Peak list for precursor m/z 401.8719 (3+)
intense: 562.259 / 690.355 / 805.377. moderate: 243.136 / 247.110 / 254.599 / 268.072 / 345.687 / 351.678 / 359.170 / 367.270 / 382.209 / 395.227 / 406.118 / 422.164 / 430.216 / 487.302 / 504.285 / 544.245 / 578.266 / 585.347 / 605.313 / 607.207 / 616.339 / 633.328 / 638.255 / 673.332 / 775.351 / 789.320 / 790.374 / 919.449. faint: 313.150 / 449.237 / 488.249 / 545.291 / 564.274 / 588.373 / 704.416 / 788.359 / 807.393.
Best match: VWLDGENSRK (prob. 0.90)
Modified residues: none | Molecular formula: C52H82N16O17 | Error: -8.7 ppm | Matched intensity: 44% | Bond coverage: 4 of 9 | Source protein: Calcineurin-like phosphoesterase (SAMN05444388_102505, A0A1M5JGP1) | Location: 1193-1202
Assigned peaks: 805.377 [y_7], 690.355 [y_6], 504.285 [y_4], 633.328 [y_5], 345.687 [y_6^2], 673.332 [y_6-NH3], 788.359 [y_7-NH3]

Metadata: The sample was taken from Flavobacterium johnsoniae. Cleavage enzyme: trypsin. MS instrument: timsTOF Pro.